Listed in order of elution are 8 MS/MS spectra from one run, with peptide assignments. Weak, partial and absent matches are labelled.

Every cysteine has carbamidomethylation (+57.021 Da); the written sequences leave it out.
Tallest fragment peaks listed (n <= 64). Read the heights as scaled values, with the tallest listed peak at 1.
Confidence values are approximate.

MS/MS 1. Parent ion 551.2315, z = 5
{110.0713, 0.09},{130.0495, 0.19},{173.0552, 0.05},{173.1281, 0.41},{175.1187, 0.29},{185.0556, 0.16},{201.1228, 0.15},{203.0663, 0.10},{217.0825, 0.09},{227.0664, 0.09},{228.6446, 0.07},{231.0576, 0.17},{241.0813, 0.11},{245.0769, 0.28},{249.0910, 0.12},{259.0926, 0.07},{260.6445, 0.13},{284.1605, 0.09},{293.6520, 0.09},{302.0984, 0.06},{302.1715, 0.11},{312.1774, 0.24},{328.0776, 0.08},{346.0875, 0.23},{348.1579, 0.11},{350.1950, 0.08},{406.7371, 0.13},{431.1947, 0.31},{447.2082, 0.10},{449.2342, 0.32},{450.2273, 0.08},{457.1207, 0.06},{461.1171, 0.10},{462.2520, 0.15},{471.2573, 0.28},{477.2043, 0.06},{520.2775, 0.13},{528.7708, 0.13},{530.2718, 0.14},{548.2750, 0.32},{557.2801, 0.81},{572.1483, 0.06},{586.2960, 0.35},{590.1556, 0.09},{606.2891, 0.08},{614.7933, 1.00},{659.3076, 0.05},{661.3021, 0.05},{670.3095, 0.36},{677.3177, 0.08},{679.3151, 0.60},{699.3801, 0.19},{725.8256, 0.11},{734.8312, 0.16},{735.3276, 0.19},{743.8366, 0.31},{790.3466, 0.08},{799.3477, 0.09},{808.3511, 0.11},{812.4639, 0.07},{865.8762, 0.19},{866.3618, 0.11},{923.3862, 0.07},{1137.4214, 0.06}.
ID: SLTM[Oxidation]VEDN[Deamidated]DDEEEDGDELLHHHR (0.80); alternatively SLTM[Oxidation]VEDNDDEEEDGDELLHHHR selected as M+1 (0.05)
Deamidation and a 13C precursor both add about 1 Da.
Precursor neutral mass: 2751.121 Da
Labelled peaks, taking the likeliest candidate: y10(2+) 614.7933; y9(2+) 557.2801; y11(2+) 679.3151; a2 173.1281; y11-18(2+) 670.3095; y4 586.2960; y3 449.2342; b5 548.2750; y12(2+) 743.8366; b4-18 431.1947; y1 175.1187; internal ED 245.0769; y7(2+) 471.2573; y2 312.1774; internal DN[Deamidated]D 346.0875; y14(2+) 865.8762; y5 699.3801; y12-17(2+) 735.3276; y12-18(2+) 734.8312; b2 201.1228; y7-18(2+) 462.2520; a5 520.2775; y6(2+) 406.7371; y8(2+) 528.7708; internal TM[Oxidation] 249.0910; y13(2+) 808.3511; internal EE-18 241.0813; internal TM[Oxidation]V 348.1579; b3 302.1715; internal DN[Deamidated]DD 461.1171; y4(2+) 293.6520; y13-18(2+) 799.3477; internal ED-28 217.0825; immonium H 110.0713; b3-18 284.1605; internal ED-18 227.0664; b6 677.3177; y5(2+) 350.1950; y15(2+) 923.3862; y6 812.4639; internal EE 259.0926; internal TM[Oxidation]VE 477.2043; b10 1137.4214; internal EDG 302.0984; b6-18 659.3076; internal DG 173.0552

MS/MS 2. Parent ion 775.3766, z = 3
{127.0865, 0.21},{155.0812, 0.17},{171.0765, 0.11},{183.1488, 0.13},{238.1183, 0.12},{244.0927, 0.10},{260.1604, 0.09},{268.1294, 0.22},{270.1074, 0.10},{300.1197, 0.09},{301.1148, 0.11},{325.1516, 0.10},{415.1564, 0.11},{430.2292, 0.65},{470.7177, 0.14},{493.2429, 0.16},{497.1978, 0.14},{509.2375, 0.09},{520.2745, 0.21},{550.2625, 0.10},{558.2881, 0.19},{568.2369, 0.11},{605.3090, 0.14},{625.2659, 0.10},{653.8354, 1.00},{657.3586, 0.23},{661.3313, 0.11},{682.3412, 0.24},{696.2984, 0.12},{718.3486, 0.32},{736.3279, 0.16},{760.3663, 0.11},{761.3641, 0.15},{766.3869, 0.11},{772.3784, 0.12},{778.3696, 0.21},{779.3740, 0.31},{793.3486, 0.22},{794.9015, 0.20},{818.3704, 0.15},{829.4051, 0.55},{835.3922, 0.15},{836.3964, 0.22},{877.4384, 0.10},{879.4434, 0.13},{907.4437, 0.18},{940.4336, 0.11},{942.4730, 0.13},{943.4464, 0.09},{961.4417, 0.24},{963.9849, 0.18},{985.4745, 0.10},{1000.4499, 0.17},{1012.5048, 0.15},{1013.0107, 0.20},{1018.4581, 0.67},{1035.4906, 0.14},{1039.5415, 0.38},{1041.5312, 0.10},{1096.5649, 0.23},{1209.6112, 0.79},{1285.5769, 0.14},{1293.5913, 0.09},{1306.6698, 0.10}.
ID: [Delta:H(2)C(2)]-GPSGAPGADGPQGPPGGIGNPGAVGEK (0.35); alternatively something unlisted (0.65)
Precursor neutral mass: 2323.108 Da
Labelled peaks: y15(2+) 653.8354; b12 1018.4581; y7 657.3586; b3 268.1294; b10 793.3486; y18(2+) 794.9015; y21-18(2+) 907.4437; b12-18 1000.4499; b9 736.3279; b6 493.2429; y17(2+) 766.3869; internal GADG 301.1148; internal GAD 244.0927; y15 1306.6698; internal DGP 270.1074; b7 550.2625; b4 325.1516

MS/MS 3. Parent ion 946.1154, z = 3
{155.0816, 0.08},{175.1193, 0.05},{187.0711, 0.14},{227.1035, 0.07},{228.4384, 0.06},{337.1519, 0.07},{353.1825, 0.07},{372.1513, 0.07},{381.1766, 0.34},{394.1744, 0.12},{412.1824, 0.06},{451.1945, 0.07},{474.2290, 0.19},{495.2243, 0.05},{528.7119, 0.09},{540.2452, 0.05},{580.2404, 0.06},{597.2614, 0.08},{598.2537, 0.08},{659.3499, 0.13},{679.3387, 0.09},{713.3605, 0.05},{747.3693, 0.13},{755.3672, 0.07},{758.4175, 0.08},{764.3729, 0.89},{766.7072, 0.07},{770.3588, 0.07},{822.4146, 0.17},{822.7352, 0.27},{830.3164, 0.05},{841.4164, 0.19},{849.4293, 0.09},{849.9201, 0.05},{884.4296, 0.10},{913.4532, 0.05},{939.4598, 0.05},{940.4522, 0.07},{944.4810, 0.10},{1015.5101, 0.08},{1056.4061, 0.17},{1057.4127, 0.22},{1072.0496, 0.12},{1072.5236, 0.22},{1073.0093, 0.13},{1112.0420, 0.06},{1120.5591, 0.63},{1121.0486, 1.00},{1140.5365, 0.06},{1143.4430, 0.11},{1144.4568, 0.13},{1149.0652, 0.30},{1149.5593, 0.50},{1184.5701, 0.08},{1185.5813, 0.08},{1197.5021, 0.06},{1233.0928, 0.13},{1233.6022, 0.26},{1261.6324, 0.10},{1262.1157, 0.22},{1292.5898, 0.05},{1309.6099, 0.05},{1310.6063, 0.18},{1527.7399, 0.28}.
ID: GEQGPAGPP[Oxidation]GFQGLP[Oxidation]GPSGTAGEVGKP[Oxidation]GER (0.35); alternatively something unlisted (0.65)
Precursor neutral mass: 2835.324 Da
Labelled peaks: y16(2+) 764.3729; y23(2+) 1120.5591; y24(2+) 13C 1149.5593; y24(2+) 1149.0652; y16 1527.7399; y26(2+) 13C 1233.6022; y27(3+) 841.4164; y4 474.2290; b2 187.0711; y6 659.3499; y26(2+) 1233.0928; y9 944.4810; y27(2+) 1261.6324; y14(2+) 679.3387; y18(2+) 849.4293; internal GP 155.0816; b7 597.2614; y25(2+) 1184.5701; y7 758.4175; y10 1015.5101; precursor-17(3+) 940.4522; b4 372.1513; y16-18(2+) 755.3672; b5-18 451.1945; b7-17 580.2404; y24-17(2+) 1140.5365; internal EQGP 412.1824; y23-17(2+) 1112.0420; y19(2+) 913.4532; b14-17 1292.5898; b14 1309.6099; y1 175.1193; b6 540.2452

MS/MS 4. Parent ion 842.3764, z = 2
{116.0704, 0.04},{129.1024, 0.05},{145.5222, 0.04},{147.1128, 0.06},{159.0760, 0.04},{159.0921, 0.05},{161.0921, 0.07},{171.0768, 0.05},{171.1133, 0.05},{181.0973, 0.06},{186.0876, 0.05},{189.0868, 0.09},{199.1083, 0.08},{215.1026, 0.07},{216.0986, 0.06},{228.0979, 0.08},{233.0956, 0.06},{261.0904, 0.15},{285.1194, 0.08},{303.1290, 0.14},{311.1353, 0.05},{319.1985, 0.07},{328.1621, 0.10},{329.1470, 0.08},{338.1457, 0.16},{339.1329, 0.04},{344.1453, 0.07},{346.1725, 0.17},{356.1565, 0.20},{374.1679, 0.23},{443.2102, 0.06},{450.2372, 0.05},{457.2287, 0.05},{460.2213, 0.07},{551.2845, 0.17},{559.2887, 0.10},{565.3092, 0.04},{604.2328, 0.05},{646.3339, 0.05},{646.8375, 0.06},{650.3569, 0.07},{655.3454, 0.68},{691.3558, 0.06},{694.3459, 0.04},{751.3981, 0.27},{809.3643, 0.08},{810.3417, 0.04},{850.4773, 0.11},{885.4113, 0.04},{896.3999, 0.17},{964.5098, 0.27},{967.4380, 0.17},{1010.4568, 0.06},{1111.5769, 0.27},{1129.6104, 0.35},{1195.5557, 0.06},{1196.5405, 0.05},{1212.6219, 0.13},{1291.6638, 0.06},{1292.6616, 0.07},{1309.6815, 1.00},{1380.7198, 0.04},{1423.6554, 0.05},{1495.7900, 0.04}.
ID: MEIDDLASN[Deamidated]METVSK (0.90)
Share of listed intensity explained: 16% | Cleavages seen: 9 of 14 | Precursor neutral mass: 1682.738 Da | Residues the ladder does not order: M1-E2, M10-S14
Labelled peaks: b3 374.1679; y9 967.4380; y8 896.3999; b2 261.0904; y7 809.3643; a2 233.0956; y1 147.1128; y11 1195.5557; b5 604.2328; y1-18 129.1024; y13 1423.6554; y6 694.3459

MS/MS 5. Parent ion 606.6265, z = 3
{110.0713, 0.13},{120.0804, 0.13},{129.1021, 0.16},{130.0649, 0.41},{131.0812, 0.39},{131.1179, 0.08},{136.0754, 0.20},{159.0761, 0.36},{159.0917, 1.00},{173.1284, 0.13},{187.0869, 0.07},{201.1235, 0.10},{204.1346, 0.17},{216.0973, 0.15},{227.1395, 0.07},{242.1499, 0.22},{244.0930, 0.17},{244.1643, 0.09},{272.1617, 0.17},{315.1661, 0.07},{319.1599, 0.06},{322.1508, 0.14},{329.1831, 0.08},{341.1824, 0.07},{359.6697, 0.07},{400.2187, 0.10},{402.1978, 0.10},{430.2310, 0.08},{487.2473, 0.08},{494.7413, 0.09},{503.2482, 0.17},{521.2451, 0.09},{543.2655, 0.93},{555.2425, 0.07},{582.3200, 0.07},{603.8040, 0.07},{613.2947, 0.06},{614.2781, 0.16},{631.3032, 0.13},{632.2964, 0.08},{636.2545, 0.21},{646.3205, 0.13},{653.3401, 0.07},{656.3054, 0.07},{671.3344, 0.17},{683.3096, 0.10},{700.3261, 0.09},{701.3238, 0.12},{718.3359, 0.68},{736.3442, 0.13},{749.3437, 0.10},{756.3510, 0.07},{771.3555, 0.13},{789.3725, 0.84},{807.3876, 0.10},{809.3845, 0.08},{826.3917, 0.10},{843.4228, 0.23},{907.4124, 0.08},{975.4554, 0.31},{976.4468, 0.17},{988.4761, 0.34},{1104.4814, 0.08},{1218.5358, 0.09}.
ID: no peptide assigned
Precursor neutral mass: 1816.858 Da

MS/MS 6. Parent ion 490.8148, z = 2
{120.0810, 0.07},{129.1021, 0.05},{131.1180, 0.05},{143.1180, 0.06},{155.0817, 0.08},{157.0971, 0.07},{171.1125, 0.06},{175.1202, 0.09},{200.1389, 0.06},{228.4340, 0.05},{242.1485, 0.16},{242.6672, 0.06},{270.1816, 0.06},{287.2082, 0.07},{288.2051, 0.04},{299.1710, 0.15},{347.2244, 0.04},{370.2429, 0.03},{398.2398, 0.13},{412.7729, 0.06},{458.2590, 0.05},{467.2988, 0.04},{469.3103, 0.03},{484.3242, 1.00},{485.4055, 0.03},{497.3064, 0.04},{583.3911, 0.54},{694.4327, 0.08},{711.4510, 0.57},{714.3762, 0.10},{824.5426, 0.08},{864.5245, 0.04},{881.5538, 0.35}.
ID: VGLQVPVLR (0.99)
Share of listed intensity explained: 86% | Cleavages seen: 7 of 8 | Precursor neutral mass: 979.615 Da | Residues the ladder does not order: P6-V7
Labelled peaks: y4 484.3242; y6 711.4510; y5 583.3911; y8 881.5538; internal LQ 242.1485; internal GLQ 299.1710; b4 398.2398; y1 175.1202; y7 824.5426; y6-17 694.4327; b2 157.0971; b3 270.1816; internal GL-28 143.1180; internal GL 171.1125; y7(2+) 412.7729; y4(2+) 242.6672; a2 129.1021; b5 497.3064; y8-17 864.5245; y2 288.2051; y4-17 467.2988; y3-17 370.2429; a5 469.3103

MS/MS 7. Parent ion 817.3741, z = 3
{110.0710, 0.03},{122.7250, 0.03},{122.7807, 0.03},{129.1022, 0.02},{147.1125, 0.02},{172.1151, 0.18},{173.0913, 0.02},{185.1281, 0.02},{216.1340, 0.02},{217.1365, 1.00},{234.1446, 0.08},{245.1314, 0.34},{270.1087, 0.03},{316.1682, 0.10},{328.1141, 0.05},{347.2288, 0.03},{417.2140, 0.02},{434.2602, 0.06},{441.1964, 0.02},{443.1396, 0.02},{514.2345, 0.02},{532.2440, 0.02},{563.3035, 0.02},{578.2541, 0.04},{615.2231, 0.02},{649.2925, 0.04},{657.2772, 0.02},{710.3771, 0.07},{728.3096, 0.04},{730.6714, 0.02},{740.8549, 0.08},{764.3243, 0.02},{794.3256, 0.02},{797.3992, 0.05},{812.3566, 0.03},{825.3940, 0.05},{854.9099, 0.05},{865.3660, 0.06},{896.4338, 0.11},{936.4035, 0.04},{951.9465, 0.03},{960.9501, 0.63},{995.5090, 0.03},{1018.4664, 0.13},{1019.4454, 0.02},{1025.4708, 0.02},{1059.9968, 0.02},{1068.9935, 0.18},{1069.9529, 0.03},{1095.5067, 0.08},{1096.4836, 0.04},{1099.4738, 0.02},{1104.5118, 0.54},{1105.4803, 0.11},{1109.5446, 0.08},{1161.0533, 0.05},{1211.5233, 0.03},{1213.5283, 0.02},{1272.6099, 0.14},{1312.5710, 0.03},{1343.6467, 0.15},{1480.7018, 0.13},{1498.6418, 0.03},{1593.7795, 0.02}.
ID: unidentified
Precursor neutral mass: 2449.100 Da

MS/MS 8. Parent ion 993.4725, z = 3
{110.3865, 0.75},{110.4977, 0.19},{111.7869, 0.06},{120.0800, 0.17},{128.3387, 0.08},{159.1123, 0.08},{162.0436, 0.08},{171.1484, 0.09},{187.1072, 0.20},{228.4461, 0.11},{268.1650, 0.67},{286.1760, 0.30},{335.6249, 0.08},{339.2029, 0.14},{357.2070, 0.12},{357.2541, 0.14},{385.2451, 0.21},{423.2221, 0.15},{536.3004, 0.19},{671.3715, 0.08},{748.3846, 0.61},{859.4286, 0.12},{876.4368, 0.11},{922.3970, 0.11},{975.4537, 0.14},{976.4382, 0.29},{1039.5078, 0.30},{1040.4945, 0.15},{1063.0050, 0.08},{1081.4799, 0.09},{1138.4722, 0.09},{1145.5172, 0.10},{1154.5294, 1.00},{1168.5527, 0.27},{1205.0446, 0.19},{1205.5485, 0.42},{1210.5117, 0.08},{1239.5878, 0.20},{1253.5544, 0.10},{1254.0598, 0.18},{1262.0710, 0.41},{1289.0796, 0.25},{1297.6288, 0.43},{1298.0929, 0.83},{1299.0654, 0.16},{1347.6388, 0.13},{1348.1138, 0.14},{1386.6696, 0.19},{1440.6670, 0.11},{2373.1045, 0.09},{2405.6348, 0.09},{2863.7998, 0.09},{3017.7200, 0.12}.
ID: VSVVANTPSGPVEAFDFAEYQPDLFEK plus a sodium ion in place of a proton (+21.982 Da), site not determined (0.90)
Precursor neutral mass: 2977.396 Da
Labelled peaks: y20(2+) 1154.5294; b3-18 268.1650; y6 748.3846; y21(2+) 13C 1205.5485; y22(2+) 1262.0710; y8 1039.5078; b3 286.1760; y16-18(2+) 976.4382; y9 1168.5527; y23-17(2+) 1289.0796; b4 385.2451; y10 1239.5878; b2 187.1072; y4 536.3004; y21(2+) 1205.0446; y11 1386.6696; y22-17(2+) 13C 1254.0598; immonium F 120.0800; y3 423.2221; y7-17 859.4286; y7 876.4368; y22-17(2+) 1253.5544; y20-18(2+) 1145.5172; b7 671.3715; a2 159.1123

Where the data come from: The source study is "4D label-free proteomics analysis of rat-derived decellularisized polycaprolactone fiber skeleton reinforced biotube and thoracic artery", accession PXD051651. The sample under study is from Rattus norvegicus. The sample: material: decellularized polycaprolactone fiber reinforced biotube. Peptides were generated by digestion with trypsin. Fragment spectra were generated by HCD and measured on Orbitrap Fusion.